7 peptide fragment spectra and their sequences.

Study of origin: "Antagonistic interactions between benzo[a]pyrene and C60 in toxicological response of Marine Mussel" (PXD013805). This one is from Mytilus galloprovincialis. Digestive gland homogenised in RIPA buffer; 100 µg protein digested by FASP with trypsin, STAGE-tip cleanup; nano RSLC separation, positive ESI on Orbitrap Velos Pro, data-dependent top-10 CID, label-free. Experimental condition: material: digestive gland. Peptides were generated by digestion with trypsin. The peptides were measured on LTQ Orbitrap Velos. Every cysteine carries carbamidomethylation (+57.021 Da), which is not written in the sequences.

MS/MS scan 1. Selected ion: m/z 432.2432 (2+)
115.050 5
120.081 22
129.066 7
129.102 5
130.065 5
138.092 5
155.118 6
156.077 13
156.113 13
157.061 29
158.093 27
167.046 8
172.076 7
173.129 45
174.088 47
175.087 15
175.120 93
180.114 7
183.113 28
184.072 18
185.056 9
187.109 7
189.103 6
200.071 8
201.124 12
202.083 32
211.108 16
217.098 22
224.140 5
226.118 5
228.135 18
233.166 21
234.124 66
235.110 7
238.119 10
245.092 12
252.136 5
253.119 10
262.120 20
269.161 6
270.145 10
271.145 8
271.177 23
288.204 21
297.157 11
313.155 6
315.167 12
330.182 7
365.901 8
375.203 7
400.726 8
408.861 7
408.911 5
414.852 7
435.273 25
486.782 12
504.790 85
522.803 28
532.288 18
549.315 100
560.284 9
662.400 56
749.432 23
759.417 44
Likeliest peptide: NSINFLR (prob. 98%)
Annotation: 175.120: y1 | 288.204: y2 | 435.273: y3 | 549.315: y4 | 662.400: y5 | 749.432: y6 | 202.083: b2 | 315.167: b3 | 158.093: y1-NH3 | 271.177: y2-NH3 | 532.288: y4-NH3 | 184.072: b2-H2O | 185.056: b2-NH3 | 297.157: b3-H2O | 174.088: a2 | 173.129: int(SI-CO) | 183.113: int(SI-H2O) | 201.124: int(SI) | 228.135: int(IN) | 234.124: int(NF-CO) | 262.120: int(NF) | 375.203: int(INF) | 120.081: imm. F

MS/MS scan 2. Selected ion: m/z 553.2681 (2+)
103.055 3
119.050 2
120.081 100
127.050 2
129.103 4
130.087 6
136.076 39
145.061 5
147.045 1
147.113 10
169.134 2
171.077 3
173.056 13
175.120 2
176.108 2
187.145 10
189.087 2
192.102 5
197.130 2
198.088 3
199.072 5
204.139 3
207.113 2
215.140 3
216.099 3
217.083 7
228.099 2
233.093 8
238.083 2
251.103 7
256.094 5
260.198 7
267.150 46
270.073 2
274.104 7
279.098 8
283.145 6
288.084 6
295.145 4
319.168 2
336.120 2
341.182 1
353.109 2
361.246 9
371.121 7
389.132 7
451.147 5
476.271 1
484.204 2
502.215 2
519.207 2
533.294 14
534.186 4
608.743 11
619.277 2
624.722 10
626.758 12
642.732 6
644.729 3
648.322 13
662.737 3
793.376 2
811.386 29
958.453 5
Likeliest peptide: FFYDGDTLK (prob. 99%)
Annotation: 147.113: y1 | 260.198: y2 | 361.246: y3 | 476.271: y4 | 533.294: y5 | 267.150: y5²⁺ | 648.322: y6 | 811.386: y7 | 958.453: y8 | 295.145: b2 | 129.103: y1-H2O | 130.087: y1-NH3 | 793.376: y7-H2O | 145.061: int(DG-CO) | 173.056: int(DG) | 187.145: int(TL-CO) | 189.087: int(DT-CO) | 197.130: int(TL-H2O) | 199.072: int(DT-H2O) | 215.140: int(TL) | 217.083: int(DT) | 251.103: int(YD-CO) | 256.094: int(GDT-H2O) | 274.104: int(GDT) | 279.098: int(YD) | 288.084: int(DGD) | 336.120: int(YDG) | 389.132: int(DGDT) | 451.147: int(YDGD) | 120.081: imm. F | 136.076: imm. Y

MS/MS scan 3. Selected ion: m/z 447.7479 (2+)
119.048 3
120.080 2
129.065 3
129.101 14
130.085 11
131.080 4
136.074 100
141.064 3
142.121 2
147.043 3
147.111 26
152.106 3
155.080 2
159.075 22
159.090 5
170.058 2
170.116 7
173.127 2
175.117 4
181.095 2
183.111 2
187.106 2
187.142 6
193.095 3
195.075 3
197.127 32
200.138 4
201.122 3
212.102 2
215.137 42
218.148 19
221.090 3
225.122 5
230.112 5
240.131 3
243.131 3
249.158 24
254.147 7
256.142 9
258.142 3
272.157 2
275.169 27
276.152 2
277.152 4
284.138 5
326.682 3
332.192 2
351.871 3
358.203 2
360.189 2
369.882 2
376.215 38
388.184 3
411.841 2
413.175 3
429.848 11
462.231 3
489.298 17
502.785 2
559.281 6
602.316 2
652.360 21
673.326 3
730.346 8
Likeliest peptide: ELYITGAK (prob. 99%)
Annotation: 147.111: y1 | 218.148: y2 | 275.169: y3 | 376.215: y4 | 489.298: y5 | 652.360: y6 | 326.682: y6²⁺ | 243.131: b2 | 129.101: y1-H2O | 130.085: y1-NH3 | 200.138: y2-H2O | 201.122: y2-NH3 | 258.142: y3-NH3 | 358.203: y4-H2O | 225.122: b2-H2O | 388.184: b3-H2O | 602.316: b5-H2O | 215.137: a2 | 129.065: int(GA) | 131.080: int(TG-CO) | 141.064: int(TG-H2O) | 159.075: int(TG) | 212.102: int(TGA-H2O) | 230.112: int(TGA) | 249.158: int(LY-CO) | 254.147: int(ITG-H2O) | 272.157: int(ITG) | 277.152: int(LY) | 136.074: imm. Y

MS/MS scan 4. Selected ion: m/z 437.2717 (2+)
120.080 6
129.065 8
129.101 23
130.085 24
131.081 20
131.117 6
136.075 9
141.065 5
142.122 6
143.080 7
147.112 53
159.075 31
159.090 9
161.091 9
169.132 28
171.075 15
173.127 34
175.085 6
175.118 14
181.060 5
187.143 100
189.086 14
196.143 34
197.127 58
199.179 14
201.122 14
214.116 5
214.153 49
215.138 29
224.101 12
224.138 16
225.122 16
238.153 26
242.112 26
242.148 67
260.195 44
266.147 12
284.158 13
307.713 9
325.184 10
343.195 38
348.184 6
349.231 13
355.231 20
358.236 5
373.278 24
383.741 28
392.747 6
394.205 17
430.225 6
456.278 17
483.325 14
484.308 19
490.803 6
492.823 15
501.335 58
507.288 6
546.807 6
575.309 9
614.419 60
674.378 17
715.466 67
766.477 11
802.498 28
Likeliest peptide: ASTIQIIK (prob. 99%)
Annotation: 147.112: y1 | 260.195: y2 | 373.278: y3 | 501.335: y4 | 614.419: y5 | 307.713: y5²⁺ | 715.466: y6 | 358.236: y6²⁺ | 802.498: y7 | 159.075: b2 | 129.101: y1-H2O | 130.085: y1-NH3 | 483.325: y4-H2O | 484.308: y4-NH3 | 349.231: y6-H2O²⁺ | 392.747: y7-H2O²⁺ | 141.065: b2-H2O | 242.112: b3-H2O | 131.081: a2 | 325.184: int(TIQ-H2O) | 343.195: int(TIQ) | 355.231: int(IQI) | 430.225: int(STIQ) | 456.278: int(TIQI)

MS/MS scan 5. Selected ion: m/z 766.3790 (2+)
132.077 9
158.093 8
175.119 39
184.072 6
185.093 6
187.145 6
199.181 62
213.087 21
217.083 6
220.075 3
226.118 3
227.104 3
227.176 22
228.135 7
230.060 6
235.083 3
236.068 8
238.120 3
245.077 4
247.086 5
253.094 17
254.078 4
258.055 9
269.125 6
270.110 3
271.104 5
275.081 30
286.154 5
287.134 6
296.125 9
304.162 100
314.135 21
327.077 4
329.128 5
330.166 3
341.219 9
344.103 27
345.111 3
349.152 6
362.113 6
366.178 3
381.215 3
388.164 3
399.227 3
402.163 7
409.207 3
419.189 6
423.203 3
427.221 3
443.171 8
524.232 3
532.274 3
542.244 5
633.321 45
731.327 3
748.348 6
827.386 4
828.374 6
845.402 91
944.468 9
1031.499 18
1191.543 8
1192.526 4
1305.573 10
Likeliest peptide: LINCSVPDTIDER (prob. 99%)
Annotation: 175.119: y1 | 304.162: y2 | 419.189: y3 | 532.274: y4 | 633.321: y5 | 748.348: y6 | 845.402: y7 | 423.203: y7²⁺ | 944.468: y8 | 1031.499: y9 | 1191.543: y10 | 1305.573: y11 | 227.176: b2 | 341.219: b3 | 158.093: y1-NH3 | 286.154: y2-H2O | 287.134: y2-NH3 | 402.163: y3-NH3 | 731.327: y6-NH3 | 827.386: y7-H2O | 828.374: y7-NH3 | 199.181: a2 | 185.093: int(PD-CO) | 213.087: int(PD) | 217.083: int(DT) | 228.135: int(IN) | 245.077: int(DE) | 247.086: int(NC-CO) | 275.081: int(NC) | 296.125: int(PDT-H2O) | 314.135: int(PDT) | 330.166: int(DTI) | 344.103: int(NCS-H2O) | 362.113: int(NCS) | 388.164: int(INC) | 427.221: int(PDTI) | 542.244: int(PDTID)

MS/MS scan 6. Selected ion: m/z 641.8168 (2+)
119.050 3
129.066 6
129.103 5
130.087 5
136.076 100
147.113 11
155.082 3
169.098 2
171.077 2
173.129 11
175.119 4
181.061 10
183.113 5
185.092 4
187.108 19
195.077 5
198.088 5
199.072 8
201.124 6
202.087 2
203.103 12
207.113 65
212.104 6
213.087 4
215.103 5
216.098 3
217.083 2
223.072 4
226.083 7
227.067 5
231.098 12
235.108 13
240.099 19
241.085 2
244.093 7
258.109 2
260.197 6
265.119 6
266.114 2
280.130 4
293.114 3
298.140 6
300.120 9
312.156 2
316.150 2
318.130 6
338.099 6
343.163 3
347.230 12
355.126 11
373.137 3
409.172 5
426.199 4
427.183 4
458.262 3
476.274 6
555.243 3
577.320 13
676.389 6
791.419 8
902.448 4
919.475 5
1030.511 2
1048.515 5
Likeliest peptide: AYEQDVTESLK (prob. 99%)
Annotation: 147.113: y1 | 260.197: y2 | 347.230: y3 | 476.274: y4 | 577.320: y5 | 676.389: y6 | 791.419: y7 | 919.475: y8 | 1048.515: y9 | 235.108: b2 | 129.103: y1-H2O | 130.087: y1-NH3 | 458.262: y4-H2O | 902.448: y8-NH3 | 1030.511: y9-H2O | 207.113: a2 | 173.129: int(VT-CO) | 183.113: int(VT-H2O) | 187.108: int(DV-CO) | 199.072: int(ES-H2O) | 201.124: int(VT) | 203.103: int(TE-CO) | 213.087: int(TE-H2O) | 215.103: int(DV) | 216.098: int(QD-CO) | 217.083: int(ES) | 231.098: int(TE) | 240.099: int(EQ-H2O) | 244.093: int(QD) | 258.109: int(EQ) | 265.119: int(YE-CO) | 293.114: int(YE) | 298.140: int(DVT-H2O) | 300.120: int(TES-H2O) | 316.150: int(DVT) | 318.130: int(TES) | 343.163: int(QDV) | 355.126: int(EQD-H2O) | 373.137: int(EQD) | 136.076: imm. Y

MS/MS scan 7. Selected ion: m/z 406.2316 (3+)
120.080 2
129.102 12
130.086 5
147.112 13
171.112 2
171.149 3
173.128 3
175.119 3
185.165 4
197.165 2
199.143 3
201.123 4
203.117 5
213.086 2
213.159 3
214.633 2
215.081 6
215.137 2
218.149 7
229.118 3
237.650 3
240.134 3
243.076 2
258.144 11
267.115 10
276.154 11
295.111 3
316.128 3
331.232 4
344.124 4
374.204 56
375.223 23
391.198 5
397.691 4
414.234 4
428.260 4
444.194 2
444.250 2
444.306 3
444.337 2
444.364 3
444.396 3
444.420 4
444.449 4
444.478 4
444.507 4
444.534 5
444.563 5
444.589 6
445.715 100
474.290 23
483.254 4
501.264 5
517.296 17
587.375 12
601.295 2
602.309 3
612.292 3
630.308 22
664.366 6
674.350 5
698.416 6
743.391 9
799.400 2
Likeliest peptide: KIGDSELVVEK (prob. 99%)
Annotation: 147.112: y1 | 276.154: y2 | 375.223: y3 | 474.290: y4 | 237.650: y4²⁺ | 587.375: y5 | 414.234: b4 | 501.264: b5 | 630.308: b6 | 743.391: b7 | 129.102: y1-H2O | 130.086: y1-NH3 | 258.144: y2-H2O | 483.254: b5-H2O | 612.292: b6-H2O | 602.309: a6